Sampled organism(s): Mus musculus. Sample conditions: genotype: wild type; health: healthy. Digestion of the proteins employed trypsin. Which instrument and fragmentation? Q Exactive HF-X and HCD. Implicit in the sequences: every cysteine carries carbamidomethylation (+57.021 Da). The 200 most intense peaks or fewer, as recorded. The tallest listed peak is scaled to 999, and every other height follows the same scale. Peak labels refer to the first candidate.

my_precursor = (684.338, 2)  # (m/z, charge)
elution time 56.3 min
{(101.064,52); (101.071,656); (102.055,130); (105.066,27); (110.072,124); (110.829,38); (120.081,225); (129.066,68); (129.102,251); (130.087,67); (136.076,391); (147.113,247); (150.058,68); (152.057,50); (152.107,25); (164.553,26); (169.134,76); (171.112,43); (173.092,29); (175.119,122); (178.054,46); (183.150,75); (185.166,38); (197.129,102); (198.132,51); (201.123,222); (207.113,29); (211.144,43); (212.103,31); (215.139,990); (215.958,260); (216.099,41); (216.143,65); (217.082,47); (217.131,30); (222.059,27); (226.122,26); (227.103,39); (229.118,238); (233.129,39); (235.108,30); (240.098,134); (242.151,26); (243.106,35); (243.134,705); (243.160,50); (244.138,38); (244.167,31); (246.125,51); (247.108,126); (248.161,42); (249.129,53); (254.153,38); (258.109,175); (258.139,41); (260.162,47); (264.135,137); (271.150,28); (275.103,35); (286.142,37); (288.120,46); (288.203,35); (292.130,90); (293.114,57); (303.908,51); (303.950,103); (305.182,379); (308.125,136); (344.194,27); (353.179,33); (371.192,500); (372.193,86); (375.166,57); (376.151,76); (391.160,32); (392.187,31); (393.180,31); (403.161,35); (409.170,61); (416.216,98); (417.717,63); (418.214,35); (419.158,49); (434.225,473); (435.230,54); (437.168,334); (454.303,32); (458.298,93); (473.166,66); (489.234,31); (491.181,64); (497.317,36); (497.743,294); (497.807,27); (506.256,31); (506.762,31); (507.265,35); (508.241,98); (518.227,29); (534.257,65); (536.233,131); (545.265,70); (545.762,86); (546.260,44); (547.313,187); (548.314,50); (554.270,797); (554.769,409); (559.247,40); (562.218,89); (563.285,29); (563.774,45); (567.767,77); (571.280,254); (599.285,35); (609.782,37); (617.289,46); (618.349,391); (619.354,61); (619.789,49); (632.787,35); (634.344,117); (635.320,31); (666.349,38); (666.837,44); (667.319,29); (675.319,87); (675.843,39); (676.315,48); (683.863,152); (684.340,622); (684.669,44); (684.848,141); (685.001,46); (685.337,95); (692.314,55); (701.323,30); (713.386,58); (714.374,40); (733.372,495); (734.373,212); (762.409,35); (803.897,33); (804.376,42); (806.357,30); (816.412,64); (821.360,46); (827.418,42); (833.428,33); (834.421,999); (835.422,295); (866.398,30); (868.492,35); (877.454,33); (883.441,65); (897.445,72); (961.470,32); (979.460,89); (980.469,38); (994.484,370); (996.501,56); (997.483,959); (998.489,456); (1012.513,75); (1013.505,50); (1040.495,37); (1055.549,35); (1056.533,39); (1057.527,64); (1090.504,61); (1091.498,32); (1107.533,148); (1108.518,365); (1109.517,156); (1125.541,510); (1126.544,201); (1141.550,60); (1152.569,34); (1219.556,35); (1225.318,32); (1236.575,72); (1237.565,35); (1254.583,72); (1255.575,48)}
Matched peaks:
| m/z | ion |
|---|---|
| 834.421 | y8 |
| 215.139 | a2 |
| 997.483 | y9 |
| 554.270 | y10-H2O++ |
| 243.134 | b2 |
| 101.071 | imm. Q |
| 684.340 | parent++ |
| 1125.541 | y10 |
| 371.192 | b3 |
| 733.372 | y7 |
| 434.225 | y4 |
| 998.489 | y9 iso1 |
| 554.769 | y10-H2O++ iso1 |
| 618.349 | y6 |
| 136.076 | imm. Y |
| 305.182 | y3 |
| 1108.518 | y10-NH3 |
| 835.422 | y8 iso1 |
| 129.102 | y1-H2O |
| 147.113 | y1 |
| 734.373 | y7 iso1 |
| 1126.544 | y10 iso1 |
| 547.313 | y5 |
| 258.109 | int EQ |
| 1109.517 | y10-NH3 iso1 |
| 1107.533 | y10-H2O |
| 684.848 | parent++ iso1 |
| 264.135 | int QY-CO |
| 240.098 | int EQ-H2O |
| 102.055 | imm. E |
| 416.216 | y4-H2O |
| 292.130 | int QY |
| 372.193 | b3 iso1 |
| 1236.575 | y11-H2O |
| 1254.583 | y11 |
| 130.087 | y1-NH3 |
| 534.257 | b4 |
| 216.143 | a2 iso1 |
| 816.412 | y8-H2O |
| 417.717 | y8++ |
| 619.354 | y6 iso1 |
| 375.166 | int QYT-H2O |
| 435.230 | y4 iso1 |
| 548.314 | y5 iso1 |
| 217.082 | int TN[+0.9840] |
| 288.120 | int TN[+0.9840]A |
| 617.289 | b5-H2O |
| 821.360 | b7 |
| 248.161 | y2 |
| 244.138 | b2 iso1 |
| 353.179 | b3-H2O |
| 393.180 | int QYT |
Hits:
#1 LEQYTN[+0.9840]AIEGTK (99%)
PTMs: deamidation on N6
Molecular formula: C59H94N14O23
Calculated mass: 1366.6616 Da